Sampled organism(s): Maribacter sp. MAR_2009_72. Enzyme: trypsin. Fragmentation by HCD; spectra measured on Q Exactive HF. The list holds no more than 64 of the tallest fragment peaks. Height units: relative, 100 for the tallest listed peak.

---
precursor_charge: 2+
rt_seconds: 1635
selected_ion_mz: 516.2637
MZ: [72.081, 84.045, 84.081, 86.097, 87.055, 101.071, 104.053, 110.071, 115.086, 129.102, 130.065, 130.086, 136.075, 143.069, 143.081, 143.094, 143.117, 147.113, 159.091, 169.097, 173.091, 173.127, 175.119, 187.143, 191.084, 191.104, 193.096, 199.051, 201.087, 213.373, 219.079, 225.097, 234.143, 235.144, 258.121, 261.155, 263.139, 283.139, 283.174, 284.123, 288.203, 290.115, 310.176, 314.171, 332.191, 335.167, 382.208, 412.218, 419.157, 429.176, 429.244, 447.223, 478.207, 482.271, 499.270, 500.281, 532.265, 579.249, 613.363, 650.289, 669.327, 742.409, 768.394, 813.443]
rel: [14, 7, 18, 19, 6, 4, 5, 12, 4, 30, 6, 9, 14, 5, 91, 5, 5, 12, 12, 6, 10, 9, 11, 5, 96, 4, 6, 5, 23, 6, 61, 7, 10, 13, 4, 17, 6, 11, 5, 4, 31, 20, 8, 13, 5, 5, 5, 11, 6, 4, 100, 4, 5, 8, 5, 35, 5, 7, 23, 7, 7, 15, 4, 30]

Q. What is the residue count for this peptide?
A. 10 residues in total.

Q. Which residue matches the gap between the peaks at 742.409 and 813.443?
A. Observed 71.034, residue mass 71.037, matched to alanine (A).

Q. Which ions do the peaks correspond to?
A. 429.244 [y4], 191.084 [a2], 219.079 [b2], 500.281 [y5], 129.102 [y1-H2O], 813.443 [y8], 201.087 [int AE], 613.363 [y6], 290.115 [b3], 86.097 [immonium L/I], 84.081 [immonium K-NH3], 261.155 [y2], 742.409 [y7], 314.171 [int AEL], 147.113 [y1], 412.218 [y4-NH3], 283.139 [int PAN], 173.091 [int AE-CO], 130.086 [y1-NH3], 84.045 [immonium E-H2O], 169.097 [int AP], 419.157 [b4], 87.055 [immonium N], 332.191 [y3], 104.053 [immonium M]

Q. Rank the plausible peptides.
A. SMAELAPANK
Confidence: very strong
Alternative assignments: none found